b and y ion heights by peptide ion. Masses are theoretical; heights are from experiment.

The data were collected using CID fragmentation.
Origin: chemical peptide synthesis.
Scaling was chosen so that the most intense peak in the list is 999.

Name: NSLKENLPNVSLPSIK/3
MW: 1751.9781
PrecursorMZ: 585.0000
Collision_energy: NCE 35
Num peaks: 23
315.17 20 b(3)
400.22 50 b(7)^2
444.28 80 y(4)
448.75 20 b(8)^2
477.78 999 y(9)^2
505.77 120 b(9)^2
534.33 30 y(10)^2
555.30 270 b(10)^2
557.37 110 y(5)
572.30 50 b(5)
598.82 40 b(11)^2
644.40 350 y(6)
655.87 30 y(12)^2
686.35 50 b(6)
719.92 70 y(13)^2
743.47 80 y(7)
776.46 130 y(14)^2
799.43 420 b(7)
803.94 20 b(15)^2
819.97 10 y(15)^2
857.51 70 y(8)
954.56 100 y(9)
1010.53 20 b(9)

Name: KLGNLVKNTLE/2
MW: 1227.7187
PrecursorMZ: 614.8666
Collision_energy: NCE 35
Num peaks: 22
242.19 40 b(2)
261.14 100 y(2)
299.21 30 b(3)
362.19 20 y(3)
413.25 50 b(4)
434.27 60 b(8)^2
476.24 90 y(4)
484.80 90 b(9)^2
526.33 200 b(5)
541.34 999 b(10)^2
550.82 120 y(10)^2
604.33 250 y(5)
625.40 629 b(6)
703.40 210 y(6)
753.50 290 b(7)
816.48 90 y(7)
867.54 100 b(8)
930.53 30 y(8)
968.59 140 b(9)
987.55 310 y(9)
1081.67 60 b(10)
1100.63 240 y(10)

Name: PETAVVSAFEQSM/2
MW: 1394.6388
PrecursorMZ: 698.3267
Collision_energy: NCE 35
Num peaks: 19
237.09 28 y(2)
328.15 28 b(3)
365.15 69 y(3)
399.19 55 b(4)
494.19 139 y(4)
498.26 278 b(5)
597.32 999 b(6)
641.26 569 y(5)
684.36 180 b(7)
712.30 97 y(6)
755.39 375 b(8)
799.33 971 y(7)
898.40 347 y(8)
902.46 250 b(9)
997.47 42 y(9)
1031.50 111 b(10)
1068.50 14 y(10)
1159.56 69 b(11)
1246.59 42 b(12)

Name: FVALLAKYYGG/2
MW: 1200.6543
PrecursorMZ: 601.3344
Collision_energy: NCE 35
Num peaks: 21
247.14 180 b(2)
296.12 80 y(3)
318.18 220 b(3)
386.21 30 y(7)^2
431.27 270 b(4)
453.78 20 b(8)^2
459.19 70 y(4)
478.27 30 y(9)^2
527.80 10 y(10)^2
535.31 70 b(9)^2
544.35 619 b(5)
563.82 280 b(10)^2
587.28 290 y(5)
615.39 230 b(6)
658.32 999 y(6)
743.48 80 b(7)
771.40 659 y(7)
884.49 210 y(8)
906.54 260 b(8)
955.52 549 y(9)
1069.61 360 b(9)

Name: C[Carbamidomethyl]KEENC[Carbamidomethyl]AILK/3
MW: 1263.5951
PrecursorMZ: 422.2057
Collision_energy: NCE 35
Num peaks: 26
130.60 110 y(2)^2
147.11 280 y(1)
187.14 20 y(3)^2
222.66 20 y(4)^2
260.20 360 y(2)
274.11 50 b(4)^2
289.13 60 b(2)
302.68 230 y(5)^2
331.13 340 b(5)^2
359.70 100 y(6)^2
373.28 739 y(3)
411.15 999 b(6)^2
424.22 10 y(7)^2
444.32 869 y(4)
446.67 210 b(7)^2
488.74 40 y(8)^2
503.21 270 b(8)^2
547.22 120 b(4)
552.79 40 y(9)^2
559.75 90 b(9)^2
604.35 470 y(5)
661.26 90 b(5)
718.39 50 y(6)
821.29 20 b(6)
892.33 50 b(7)
1005.41 60 b(8)

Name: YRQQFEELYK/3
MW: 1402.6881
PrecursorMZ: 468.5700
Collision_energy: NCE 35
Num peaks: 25
147.11 50 y(1)
224.62 50 b(3)^2
276.66 50 y(4)^2
288.65 290 b(4)^2
310.18 170 y(2)
320.17 150 b(2)
341.18 60 y(5)^2
362.18 420 b(5)^2
414.71 240 y(6)^2
423.26 210 y(3)
426.70 290 b(6)^2
448.23 130 b(3)
491.22 70 b(7)^2
542.77 90 y(8)^2
547.77 70 b(8)^2
552.30 679 y(4)
576.29 330 b(4)
620.82 170 y(9)^2
629.30 130 b(9)^2
681.35 999 y(5)
723.36 90 b(5)
828.41 350 y(6)
852.40 20 b(6)
981.44 20 b(7)
1094.53 20 b(8)

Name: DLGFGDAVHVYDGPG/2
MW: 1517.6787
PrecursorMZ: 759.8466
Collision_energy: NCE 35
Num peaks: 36
229.12 30 b(2)
230.11 40 y(3)
286.14 20 b(3)
345.14 90 y(4)
372.67 20 y(7)^2
422.20 40 y(8)^2
433.21 30 b(4)
456.71 30 b(9)^2
457.72 50 y(9)^2
490.23 120 b(5)
506.25 40 b(10)^2
508.20 130 y(5)
515.24 80 y(10)^2
543.75 80 y(11)^2
587.78 320 b(11)^2
605.26 100 b(6)
607.27 210 y(6)
617.28 90 y(12)^2
645.79 340 y(13)^2
673.80 500 b(13)^2
676.29 110 b(7)
702.33 220 y(14)^2
722.33 999 b(14)^2
744.33 320 y(7)
775.36 80 b(8)
843.40 110 y(8)
912.42 140 b(9)
914.44 140 y(9)
1011.49 360 b(10)
1029.46 140 y(10)
1086.49 280 y(11)
1174.55 230 b(11)
1233.55 30 y(12)
1289.58 260 b(12)
1290.57 270 y(13)
1346.60 300 b(13)

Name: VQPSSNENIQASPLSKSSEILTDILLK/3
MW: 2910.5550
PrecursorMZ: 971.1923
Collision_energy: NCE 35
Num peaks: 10
815.52 10 y(7)
828.99 20 y(15)^2
872.51 20 y(16)^2
908.03 10 y(17)^2
928.61 10 y(8)
1085.62 10 y(20)^2
1144.68 10 y(10)
1150.14 10 y(21)^2
1250.68 20 y(23)^2
1342.72 999 y(25)^2

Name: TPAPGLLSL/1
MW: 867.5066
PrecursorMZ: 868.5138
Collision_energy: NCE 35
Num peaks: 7
424.22 40 b(5)
537.30 90 b(6)
599.38 999 y(6)
650.39 250 b(7)
670.41 240 y(7)
737.42 70 b(8)
767.47 30 y(8)

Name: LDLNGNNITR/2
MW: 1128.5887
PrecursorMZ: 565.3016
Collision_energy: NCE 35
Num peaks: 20
175.12 70 y(1)
229.12 190 b(2)
276.17 410 y(2)
342.20 130 b(3)
389.25 160 y(3)
394.70 30 y(7)^2
451.25 989 y(8)^2
456.25 200 b(4)
503.29 180 y(4)
508.76 60 y(9)^2
513.27 50 b(5)
617.34 190 y(5)
627.31 40 b(6)
674.36 999 y(6)
741.35 40 b(7)
788.40 909 y(7)
854.44 120 b(8)
901.48 380 y(8)
955.48 70 b(9)
1016.51 90 y(9)

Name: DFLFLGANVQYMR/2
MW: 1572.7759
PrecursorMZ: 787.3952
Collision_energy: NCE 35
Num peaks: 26
263.10 48 b(2)
306.16 71 y(2)
376.19 262 b(3)
441.22 48 y(7)^2
469.22 321 y(3)
523.26 238 b(4)
526.27 48 y(9)^2
597.28 309 y(4)
599.81 155 y(10)^2
636.34 380 b(5)
656.35 547 y(11)^2
693.36 190 b(6)
696.35 131 y(5)
729.88 83 y(12)^2
764.40 452 b(7)
810.39 262 y(6)
878.44 83 b(8)
881.43 202 y(7)
938.45 999 y(8)
977.51 262 b(9)
1051.54 428 y(9)
1105.57 178 b(10)
1198.60 119 y(10)
1268.63 71 b(11)
1311.69 24 y(11)
1399.67 83 b(12)

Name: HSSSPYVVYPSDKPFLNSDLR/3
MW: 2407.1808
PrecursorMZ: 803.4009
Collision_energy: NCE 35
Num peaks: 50
225.10 20 b(2)
245.63 20 y(4)^2
288.20 480 y(2)
312.13 10 b(3)
359.20 10 y(6)^2
379.68 20 b(7)^2
399.16 50 b(4)
403.23 10 y(3)
429.21 60 b(8)^2
481.26 80 y(8)^2
490.26 20 y(4)
496.22 10 b(5)
545.31 330 y(9)^2
559.27 20 b(10)^2
602.79 30 b(11)^2
604.30 80 y(5)
646.34 40 y(11)^2
659.28 80 b(6)
660.30 30 b(12)^2
694.86 639 y(12)^2
717.39 90 y(6)
724.35 30 b(13)^2
758.35 200 b(7)
772.87 60 b(14)^2
776.39 400 y(13)^2
825.93 110 y(14)^2
846.41 20 b(15)^2
857.42 390 b(8)
864.46 60 y(7)
875.46 60 y(15)^2
902.95 20 b(16)^2
956.99 40 y(16)^2
959.97 30 b(17)^2
961.51 999 y(8)
1003.49 150 b(18)^2
1005.52 420 y(17)^2
1020.48 440 b(9)
1049.04 140 y(18)^2
1061.00 989 b(19)^2
1089.61 110 y(9)
1092.55 969 y(19)^2
1117.53 30 b(10)
1136.07 849 y(20)^2
1204.63 60 y(10)
1291.66 50 y(11)
1319.59 150 b(12)
1388.72 400 y(12)
1447.69 30 b(13)
1551.78 60 y(13)
1650.85 20 y(14)

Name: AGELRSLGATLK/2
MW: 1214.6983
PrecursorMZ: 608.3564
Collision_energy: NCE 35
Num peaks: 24
258.11 28 b(3)
260.20 42 y(2)
345.21 14 y(7)^2
361.24 633 y(3)
371.19 56 b(4)
423.26 28 y(8)^2
428.24 14 b(9)^2
432.28 999 y(4)
478.76 42 b(10)^2
479.81 422 y(9)^2
489.30 70 y(5)
527.29 84 b(5)
535.30 28 b(11)^2
544.33 70 y(10)^2
572.84 84 y(11)^2
689.42 84 y(7)
727.41 84 b(7)
784.43 774 b(8)
845.52 28 y(8)
855.47 619 b(9)
956.52 225 b(10)
958.60 14 y(9)
1069.60 591 b(11)
1087.65 56 y(10)

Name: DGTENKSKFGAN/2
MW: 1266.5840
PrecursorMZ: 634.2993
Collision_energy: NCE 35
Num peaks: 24
204.10 12 y(2)
261.12 47 y(3)
274.10 59 b(3)
403.15 106 b(4)
408.19 176 y(4)
433.23 71 y(8)^2
497.75 35 y(9)^2
504.24 118 b(9)^2
517.19 24 b(5)
532.75 129 b(10)^2
536.28 165 y(5)
548.28 129 y(10)^2
568.27 635 b(11)^2
576.79 999 y(11)^2
623.31 400 y(6)
645.28 35 b(6)
732.32 94 b(7)
751.41 176 y(7)
860.41 188 b(8)
865.45 270 y(8)
994.50 24 y(9)
1007.48 47 b(9)
1064.50 35 b(10)
1135.54 24 b(11)